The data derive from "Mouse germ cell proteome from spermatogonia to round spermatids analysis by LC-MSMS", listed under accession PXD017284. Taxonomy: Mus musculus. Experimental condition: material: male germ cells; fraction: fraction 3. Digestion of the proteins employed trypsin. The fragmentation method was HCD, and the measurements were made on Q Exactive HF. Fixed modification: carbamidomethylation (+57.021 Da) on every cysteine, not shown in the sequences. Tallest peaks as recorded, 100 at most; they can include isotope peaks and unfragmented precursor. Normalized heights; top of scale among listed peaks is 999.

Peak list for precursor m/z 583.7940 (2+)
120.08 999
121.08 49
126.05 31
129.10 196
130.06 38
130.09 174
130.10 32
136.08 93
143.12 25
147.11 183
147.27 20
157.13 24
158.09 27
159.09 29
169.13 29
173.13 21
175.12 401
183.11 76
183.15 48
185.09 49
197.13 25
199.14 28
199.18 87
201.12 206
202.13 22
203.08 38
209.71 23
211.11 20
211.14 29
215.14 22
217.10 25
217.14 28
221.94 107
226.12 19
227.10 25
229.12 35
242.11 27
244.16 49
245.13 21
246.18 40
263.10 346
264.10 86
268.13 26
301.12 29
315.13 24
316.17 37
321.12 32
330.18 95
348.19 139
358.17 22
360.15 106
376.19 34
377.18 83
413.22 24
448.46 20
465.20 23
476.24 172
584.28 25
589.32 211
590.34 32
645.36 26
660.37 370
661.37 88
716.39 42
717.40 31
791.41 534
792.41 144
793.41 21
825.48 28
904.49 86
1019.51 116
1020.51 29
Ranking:
1. FN(deam)LMAIVSDR (prob. 0.99)
PTMs: deamidation on N2
Elemental formula: C51H83N13O16S
Calculated mass: 1165.5801 Da
Mass error: -5.7 ppm
Intensity explained: 68%
Bonds covered: 8 of 9
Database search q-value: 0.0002
Species: Mus musculus
Measured neutral mass: 1165.573 Da
Stretches of unproven order: S8-D9
Interpreted peaks: 120.08 imm. F | 791.41 y7 | 175.12 y1 | 660.37 y6 | 263.10 b2 | 589.32 y5 | 201.12 internal-N(deam)L-CO | 476.24 y4 | 792.41 y7+i | 348.19 a3 | 1019.51 y9 | 360.15 y3-NH3 | 661.37 y6+i | 264.10 b2+i | 904.49 y8 | 377.18 y3 | 121.08 imm. F+i | 203.08 internal-MA | 316.17 internal-LMA | 229.12 internal-N(deam)L | 376.19 b3 | 1020.51 y9+i | 217.14 internal-LM-CO | 158.09 y1-NH3 | 202.13 internal-N(deam)L-CO+i | 358.17 b3-H2O | 245.13 internal-LM | 793.41 y7+2i